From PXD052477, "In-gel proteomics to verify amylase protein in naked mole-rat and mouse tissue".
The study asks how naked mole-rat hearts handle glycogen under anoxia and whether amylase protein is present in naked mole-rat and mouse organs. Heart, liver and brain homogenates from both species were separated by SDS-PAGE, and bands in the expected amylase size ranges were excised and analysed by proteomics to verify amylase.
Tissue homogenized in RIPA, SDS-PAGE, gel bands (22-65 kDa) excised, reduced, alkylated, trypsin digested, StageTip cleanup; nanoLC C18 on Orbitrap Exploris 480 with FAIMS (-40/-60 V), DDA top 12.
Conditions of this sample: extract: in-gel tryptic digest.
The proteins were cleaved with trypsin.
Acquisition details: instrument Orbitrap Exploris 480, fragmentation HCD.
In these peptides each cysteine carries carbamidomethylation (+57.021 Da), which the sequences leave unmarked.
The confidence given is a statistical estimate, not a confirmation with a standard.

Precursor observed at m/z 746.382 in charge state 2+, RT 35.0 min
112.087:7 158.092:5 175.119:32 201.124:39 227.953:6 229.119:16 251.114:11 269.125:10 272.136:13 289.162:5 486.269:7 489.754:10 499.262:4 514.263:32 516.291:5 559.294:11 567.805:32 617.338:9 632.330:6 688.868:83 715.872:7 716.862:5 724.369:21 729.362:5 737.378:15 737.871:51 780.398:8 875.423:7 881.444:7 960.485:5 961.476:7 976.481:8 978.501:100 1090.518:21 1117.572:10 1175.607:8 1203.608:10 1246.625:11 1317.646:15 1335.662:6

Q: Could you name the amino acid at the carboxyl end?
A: Residue: arginine (R).

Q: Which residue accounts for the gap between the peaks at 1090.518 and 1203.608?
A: The match is leucine or isoleucine (L/I): gap 113.090, residue mass 113.084.

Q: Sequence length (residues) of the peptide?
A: The peptide is 12 residues long.

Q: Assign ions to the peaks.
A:
- y1, 175.119
- y2, 289.162
- y4, 516.291
- y5, 617.338
- y6, 780.398
- y7, 881.444
- y8, 978.501
- y8++, 489.754
- y9++, 567.805
- y10++, 632.330
- y11++, 688.868
- b2, 229.119
- b4, 514.263
- b7, 875.423
- b8, 976.481
- b9, 1090.518
- b10, 1203.608
- b11, 1317.646
- y1-NH3, 158.092
- y2-NH3, 272.136
- y4-NH3, 499.262
- y8-H2O, 960.485
- y8-NH3, 961.476
- y9-NH3, 1117.572
- y9-NH3++, 559.294
- y10-NH3, 1246.625
- a2, 201.124
- a4, 486.269
- a10, 1175.607
- precursor-H2O++, 737.378
- precursor-NH3++, 737.871
- imm R-NH3, 112.087

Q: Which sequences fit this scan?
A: {"DIERPTYTNLNR": "99%"}

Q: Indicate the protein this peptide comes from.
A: Tubulin alpha-1A chain (Tuba1a, P68369, Mus musculus), residues 218 to 229 (shared; other genes: 19).

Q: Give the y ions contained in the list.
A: y1, y2, y4, y5, y6, y7, y8, y9, y10 and y11.

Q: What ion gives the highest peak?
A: m/z: 978.501 | Ion: y8 | Description: the last 8 residues (PTYTNLNR), charge 1+

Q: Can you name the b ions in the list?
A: b2, b4, b7, b8, b9, b10 and b11.